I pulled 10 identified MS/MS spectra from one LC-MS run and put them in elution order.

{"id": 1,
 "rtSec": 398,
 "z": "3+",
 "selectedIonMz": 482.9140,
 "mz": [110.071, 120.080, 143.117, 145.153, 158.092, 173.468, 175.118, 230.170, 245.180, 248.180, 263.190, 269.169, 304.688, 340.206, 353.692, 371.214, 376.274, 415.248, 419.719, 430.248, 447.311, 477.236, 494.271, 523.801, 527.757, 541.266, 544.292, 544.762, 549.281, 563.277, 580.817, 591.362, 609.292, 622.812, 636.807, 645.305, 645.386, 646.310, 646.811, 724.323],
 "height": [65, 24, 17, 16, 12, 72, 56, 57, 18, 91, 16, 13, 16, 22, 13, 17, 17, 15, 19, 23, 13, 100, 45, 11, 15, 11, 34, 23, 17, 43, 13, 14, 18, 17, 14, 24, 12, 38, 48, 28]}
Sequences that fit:
  [+229.1629]-EAHRDDTAFR (0.99)
Elemental formula: C58[13C]4H96N19[15N]O20; Calculated monoisotopic mass: 1445.7214 Da; Backbone bonds with an ion: 8 of 9; Protein: Pre-mRNA-splicing factor SYF2 (CTHT_0024880, G0S5N3); Location: 170-179; Stretches of unproven order: H3-R4
Explained peaks: 110.07 imm(H); 120.08 imm(F); 158.09 y1-NH3; 175.12 y1; 230.17 tag ion; 353.69 b4-NH3++; 419.72 b5++; 430.25 b2; 477.24 b6++; 494.27 y4; 527.76 b7++; 544.76 y9++; 563.28 b8++; 609.29 y5; 636.81 b9++; 724.32 y6

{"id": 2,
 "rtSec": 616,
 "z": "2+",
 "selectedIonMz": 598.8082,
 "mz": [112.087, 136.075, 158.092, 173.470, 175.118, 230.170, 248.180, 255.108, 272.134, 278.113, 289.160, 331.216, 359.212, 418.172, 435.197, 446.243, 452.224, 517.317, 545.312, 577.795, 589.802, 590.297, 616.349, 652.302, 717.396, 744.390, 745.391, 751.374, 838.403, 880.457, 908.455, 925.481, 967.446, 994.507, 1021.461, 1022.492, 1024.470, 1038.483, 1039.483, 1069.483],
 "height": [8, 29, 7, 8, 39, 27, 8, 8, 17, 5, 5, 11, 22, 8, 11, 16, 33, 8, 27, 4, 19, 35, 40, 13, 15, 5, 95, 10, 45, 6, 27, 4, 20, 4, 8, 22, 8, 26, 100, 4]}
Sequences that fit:
  [+229.1629]-ESVAEYNR (0.99)
Elemental formula: C48[13C]4H82N13[15N]O18; Calculated monoisotopic mass: 1195.6036 Da; Backbone bonds with an ion: 7 of 7; Protein: Glycerol-3-phosphate O-acyltransferase-like protein (CTHT_0041240, G0SA73); Location: 381-388; Stretches of unproven order: none
Explained peaks: 112.09 imm(R-NH3); 136.08 imm(Y); 158.09 y1-NH3; 175.12 y1; 230.17 tag ion; 272.13 y2-NH3; 278.11 int. YN; 289.16 y2; 331.22 a1; 359.21 b1; 435.20 y3-NH3; 446.24 b2; 452.22 y3; 517.32 a3; 545.31 b3; 589.80 parent-H2O++; 590.30 parent-NH3++; 616.35 b4; 652.30 y5; 717.40 a5; 745.39 b5; 751.37 y6; 838.40 y7; 880.46 a6; 908.46 b6; 994.51 a7; 1022.49 b7

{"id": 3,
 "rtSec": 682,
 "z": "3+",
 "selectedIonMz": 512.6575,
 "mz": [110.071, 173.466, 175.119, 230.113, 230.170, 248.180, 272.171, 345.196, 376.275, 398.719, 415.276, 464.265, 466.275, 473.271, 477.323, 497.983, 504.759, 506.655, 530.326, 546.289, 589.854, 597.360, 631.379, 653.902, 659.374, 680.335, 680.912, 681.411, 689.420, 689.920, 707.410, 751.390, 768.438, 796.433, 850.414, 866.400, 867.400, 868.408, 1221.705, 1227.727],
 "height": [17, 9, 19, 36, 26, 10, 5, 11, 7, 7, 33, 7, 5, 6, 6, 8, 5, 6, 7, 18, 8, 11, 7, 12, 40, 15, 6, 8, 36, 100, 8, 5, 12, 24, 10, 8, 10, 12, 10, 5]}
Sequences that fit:
  [+229.1629]-IK[+229.1629]ETETK[+229.1629] (0.90)
Elemental formula: C60[13C]12H125N12[15N]3O20; Calculated monoisotopic mass: 1534.9539 Da; Backbone bonds with an ion: 4 of 6; Protein: DUF1640 domain-containing protein (CTHT_0072940, G0SHP9); Location: 187-193; Stretches of unproven order: K2-E3, T4-E5
Explained peaks: 230.17 tag ion; 376.28 y1; 415.28 b3++; 477.32 y2; 506.66 parent-H2O+++; 530.33 b5++; 597.36 y6++; 707.41 y4

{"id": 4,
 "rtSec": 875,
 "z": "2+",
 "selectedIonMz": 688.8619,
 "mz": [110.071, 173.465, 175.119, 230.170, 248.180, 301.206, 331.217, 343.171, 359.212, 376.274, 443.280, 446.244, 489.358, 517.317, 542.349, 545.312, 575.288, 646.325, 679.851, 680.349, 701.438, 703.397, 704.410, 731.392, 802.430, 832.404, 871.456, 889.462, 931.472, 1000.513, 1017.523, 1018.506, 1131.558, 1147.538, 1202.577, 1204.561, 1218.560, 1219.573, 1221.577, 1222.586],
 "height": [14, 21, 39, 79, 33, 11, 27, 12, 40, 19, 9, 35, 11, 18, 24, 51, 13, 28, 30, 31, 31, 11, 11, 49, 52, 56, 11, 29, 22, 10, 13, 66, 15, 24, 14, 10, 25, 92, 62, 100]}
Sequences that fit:
  [+229.1629]-ESVWASQNAR (0.90)
Elemental formula: C56[13C]4H94N17[15N]O19; Calculated monoisotopic mass: 1375.7047 Da; Backbone bonds with an ion: 9 of 9; Protein: DM2 domain-containing protein (CTHT_0007300, G0RYN3); Location: 515-524; Stretches of unproven order: none
Explained peaks: 175.12 y1; 230.17 tag ion; 331.22 a1; 343.17 y3-NH3; 359.21 b1; 446.24 b2; 517.32 a3; 545.31 b3; 575.29 y5; 646.33 y6; 679.85 parent-H2O++; 680.35 parent-NH3++; 703.40 a4; 731.39 b4; 802.43 b5; 832.40 y7; 871.46 b6-H2O; 889.46 b6; 931.47 y8; 1017.52 b7; 1018.51 y9; 1131.56 b8

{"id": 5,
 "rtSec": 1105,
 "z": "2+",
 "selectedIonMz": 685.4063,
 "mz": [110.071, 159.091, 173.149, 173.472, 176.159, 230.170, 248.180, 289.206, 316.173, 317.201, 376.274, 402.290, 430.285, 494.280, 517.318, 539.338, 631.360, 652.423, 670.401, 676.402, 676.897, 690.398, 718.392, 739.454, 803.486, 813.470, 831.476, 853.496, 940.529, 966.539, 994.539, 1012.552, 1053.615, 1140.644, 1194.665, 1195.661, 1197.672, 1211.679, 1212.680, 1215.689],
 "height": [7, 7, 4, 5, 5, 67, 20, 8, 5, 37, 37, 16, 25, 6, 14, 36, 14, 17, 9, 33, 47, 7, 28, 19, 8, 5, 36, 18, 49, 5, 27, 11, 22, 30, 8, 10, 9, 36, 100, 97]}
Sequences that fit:
  [+229.1629]-SISNSLYK[+229.1629] (0.99)
Elemental formula: C56[13C]8H106N12[15N]2O18; Calculated monoisotopic mass: 1368.8019 Da; Backbone bonds with an ion: 7 of 7; Protein: threonine--tRNA ligase (CTHT_0048800, G0SB41); Location: 97-104; Stretches of unproven order: none
Explained peaks: 230.17 tag ion; 289.21 a1; 317.20 b1; 376.27 y1; 402.29 a2; 430.29 b2; 517.32 b3; 539.34 y2; 631.36 b4; 652.42 y3; 676.40 parent-H2O++; 676.90 parent-NH3++; 690.40 a5; 718.39 b5; 739.45 y4; 803.49 a6; 813.47 b6-H2O; 831.48 b6; 853.50 y5; 940.53 y6; 966.54 a7; 994.54 b7; 1053.62 y7

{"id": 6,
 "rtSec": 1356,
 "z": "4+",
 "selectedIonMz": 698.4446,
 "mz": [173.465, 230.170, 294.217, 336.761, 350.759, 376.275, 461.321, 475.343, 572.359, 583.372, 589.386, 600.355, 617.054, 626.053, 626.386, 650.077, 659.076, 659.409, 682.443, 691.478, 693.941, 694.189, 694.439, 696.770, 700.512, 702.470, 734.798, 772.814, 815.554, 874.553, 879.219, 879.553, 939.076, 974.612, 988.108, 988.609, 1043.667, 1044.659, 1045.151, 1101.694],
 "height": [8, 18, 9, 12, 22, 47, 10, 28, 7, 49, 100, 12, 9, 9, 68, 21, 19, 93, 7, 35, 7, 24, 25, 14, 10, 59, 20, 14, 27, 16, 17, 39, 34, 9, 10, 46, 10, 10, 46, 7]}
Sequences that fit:
  [+229.1629]-K[+229.1629]IPVQK[+229.1629]PGPDEVLINVK[+229.1629] (0.99)
Elemental formula: C118[13C]16H228N26[15N]4O32; Calculated monoisotopic mass: 2789.7554 Da; Backbone bonds with an ion: 10 of 16; Protein: alcohol dehydrogenase (CTHT_0004620, G0RXX4); Location: 26-42; Stretches of unproven order: P3-K6, P7-D10
Explained peaks: 230.17 tag ion; 294.22 b1++; 350.76 b2++; 376.28 y1; 461.32 b6+++; 475.34 y2; 572.36 y3-NH3; 583.37 b10+++; 589.39 y3; 626.39 b11+++; 659.41 b12+++; 682.44 int. PVQK[+229.1629]; 691.48 b6++; 693.94 parent-H2O++++; 694.19 parent-NH3++++; 694.44 parent-NH3++++ M+1; 700.51 b2; 702.47 y4; 734.80 b14+++; 772.81 b15+++; 815.55 y5; 874.55 b10++; 939.08 b11++; 988.61 b12++; 1043.67 y7; 1045.15 b13++; 1101.69 b14++

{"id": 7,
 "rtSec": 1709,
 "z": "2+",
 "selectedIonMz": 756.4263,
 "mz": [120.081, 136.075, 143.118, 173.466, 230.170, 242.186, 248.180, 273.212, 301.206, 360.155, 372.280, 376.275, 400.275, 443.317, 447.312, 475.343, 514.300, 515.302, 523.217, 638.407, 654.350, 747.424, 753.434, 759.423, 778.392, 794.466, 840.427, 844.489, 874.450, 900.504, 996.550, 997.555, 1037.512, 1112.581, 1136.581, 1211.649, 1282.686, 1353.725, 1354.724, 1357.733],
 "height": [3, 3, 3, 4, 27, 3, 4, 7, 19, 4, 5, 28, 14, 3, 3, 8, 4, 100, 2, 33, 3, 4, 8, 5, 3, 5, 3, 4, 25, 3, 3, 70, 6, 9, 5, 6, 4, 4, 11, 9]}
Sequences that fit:
  [+229.1629]-AVDPFDYVK[+229.1629] (0.99)
Elemental formula: C66[13C]8H112N12[15N]2O19; Calculated monoisotopic mass: 1510.8437 Da; Backbone bonds with an ion: 8 of 8; Protein: Vacuolar protein sorting-associated protein 1 (CTHT_0061810, G0SFF0); Location: 407-415; Stretches of unproven order: none
Explained peaks: 120.08 imm(F); 136.08 imm(Y); 230.17 tag ion; 273.21 a1; 301.21 b1; 360.16 int. DPF; 372.28 a2; 376.28 y1; 400.28 b2; 475.34 y2; 515.30 b3; 523.22 int. PFDY; 638.41 y3; 747.42 parent-H2O++; 753.43 y4; 759.42 b5; 874.45 b6; 900.50 y5; 997.56 y6; 1037.51 b7; 1112.58 y7; 1136.58 b8; 1211.65 y8

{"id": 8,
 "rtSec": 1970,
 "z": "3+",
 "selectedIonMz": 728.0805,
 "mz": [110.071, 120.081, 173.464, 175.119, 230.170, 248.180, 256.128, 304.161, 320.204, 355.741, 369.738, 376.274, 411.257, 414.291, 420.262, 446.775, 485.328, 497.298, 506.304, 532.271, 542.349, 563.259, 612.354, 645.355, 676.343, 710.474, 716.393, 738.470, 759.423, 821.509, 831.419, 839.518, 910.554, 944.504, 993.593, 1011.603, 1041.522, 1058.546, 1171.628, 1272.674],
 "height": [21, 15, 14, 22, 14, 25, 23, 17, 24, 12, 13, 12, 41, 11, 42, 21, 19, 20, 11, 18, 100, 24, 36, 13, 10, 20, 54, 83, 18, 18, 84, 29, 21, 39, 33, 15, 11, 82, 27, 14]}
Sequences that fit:
  [+229.1629]-LAAGPVTATLNIDAIVEER (0.99)
Elemental formula: C93[13C]4H165N24[15N]O31; Calculated monoisotopic mass: 2181.2208 Da; Backbone bonds with an ion: 15 of 18; Protein: Peptide hydrolase (CTHT_0000910, G0RYX4); Location: 216-234; Stretches of unproven order: L1-A2, P5-V6, V16-E17
Explained peaks: 175.12 y1; 230.17 tag ion; 304.16 y2; 414.29 b2; 485.33 b3; 532.27 y4; 542.35 b4; 645.36 y5; 710.47 a6; 716.39 y6; 738.47 b6; 821.51 b7-H2O; 831.42 y7; 839.52 b7; 910.55 b8; 944.50 y8; 993.59 b9-H2O; 1011.60 b9; 1041.52 y9-NH3; 1058.55 y9; 1171.63 y10; 1272.67 y11

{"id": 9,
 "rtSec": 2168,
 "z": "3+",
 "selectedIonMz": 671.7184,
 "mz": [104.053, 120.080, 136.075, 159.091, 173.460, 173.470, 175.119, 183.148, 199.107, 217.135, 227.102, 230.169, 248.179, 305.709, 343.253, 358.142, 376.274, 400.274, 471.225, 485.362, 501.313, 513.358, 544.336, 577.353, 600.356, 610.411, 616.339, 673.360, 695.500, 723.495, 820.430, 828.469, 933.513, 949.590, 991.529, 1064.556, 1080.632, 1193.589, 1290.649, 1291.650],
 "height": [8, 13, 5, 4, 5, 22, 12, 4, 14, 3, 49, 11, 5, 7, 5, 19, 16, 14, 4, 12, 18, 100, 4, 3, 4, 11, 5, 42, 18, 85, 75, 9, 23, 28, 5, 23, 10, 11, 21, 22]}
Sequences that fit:
  [+229.1629]-LGIPIPEMIFGDNLVR (0.99)
Elemental formula: C90[13C]4H154N21[15N]O24S; Calculated monoisotopic mass: 2012.1332 Da; Backbone bonds with an ion: 13 of 15; Protein: Uncharacterized protein (CTHT_0022450, G0S439); Location: 48-63; Stretches of unproven order: N13-V15
Explained peaks: 104.05 imm(M); 120.08 imm(F); 175.12 y1; 199.11 int. PE-CO; 227.10 int. PE; 230.17 tag ion; 343.25 b1; 358.14 int. PEM; 400.27 b2; 471.23 int. IPEM; 485.36 a3; 501.31 y4; 513.36 b3; 610.41 b4; 616.34 y5; 673.36 y6; 695.50 a5; 723.50 b5; 820.43 y7; 933.51 y8; 949.59 b7; 1064.56 y9; 1080.63 b8; 1193.59 y10; 1290.65 y11; 1291.65 y11 M+1

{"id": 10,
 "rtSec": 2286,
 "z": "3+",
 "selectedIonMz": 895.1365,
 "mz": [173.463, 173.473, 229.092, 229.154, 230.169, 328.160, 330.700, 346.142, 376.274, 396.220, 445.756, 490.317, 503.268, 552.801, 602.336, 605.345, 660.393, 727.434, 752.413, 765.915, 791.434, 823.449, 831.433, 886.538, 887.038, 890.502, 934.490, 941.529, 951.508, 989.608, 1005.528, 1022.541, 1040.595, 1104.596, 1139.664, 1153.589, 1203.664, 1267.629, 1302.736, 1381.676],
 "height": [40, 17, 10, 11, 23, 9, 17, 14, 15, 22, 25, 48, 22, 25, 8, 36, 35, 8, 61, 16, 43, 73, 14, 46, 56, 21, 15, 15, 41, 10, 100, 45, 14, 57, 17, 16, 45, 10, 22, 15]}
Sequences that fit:
  [+229.1629]-GM[+15.9949]LLMVDVVVNNMAQAFDNK[+229.1629] (0.99)
Elemental formula: C111[13C]8H197N27[15N]2O34S3; Calculated monoisotopic mass: 2682.3949 Da; Backbone bonds with an ion: 16 of 19; Protein: alpha-amylase (CTHT_0020660, G0S3D9); Location: 131-150; Stretches of unproven order: G1-L4
Explained peaks: 229.09 int. NN; 230.17 tag ion; 328.16 int. VNN; 346.14 int. MVD; 376.27 y1; 490.32 y2; 503.27 y7-NH3++; 605.35 y3; 660.39 b4; 727.43 b5-CH4SO; 752.41 y4; 791.43 b5; 823.45 y5; 831.43 y13-NH3++; 890.50 b6; 941.53 b7-CH4SO; 951.51 y6; 1005.53 b7; 1022.54 y7; 1040.60 b8-CH4SO; 1104.60 b8; 1139.66 b9-CH4SO; 1153.59 y8; 1203.66 b9; 1267.63 y9; 1302.74 b10; 1381.68 y10

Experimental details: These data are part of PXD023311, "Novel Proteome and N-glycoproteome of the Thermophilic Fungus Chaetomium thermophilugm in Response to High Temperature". Derived from Thermochaetoides thermophila. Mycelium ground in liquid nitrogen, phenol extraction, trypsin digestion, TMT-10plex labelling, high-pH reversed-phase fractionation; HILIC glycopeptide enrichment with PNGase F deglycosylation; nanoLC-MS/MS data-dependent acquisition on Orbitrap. Conditions of this sample: strain: CGMCC 3.17990; material: mycelium; medium: CCM medium; time: 3 days growth; temperature: 30, 50 and 55 °C mixed in one TMT set; fraction: 2. Digestion of the proteins employed trypsin. Run on Q Exactive Plus, fragmented with HCD.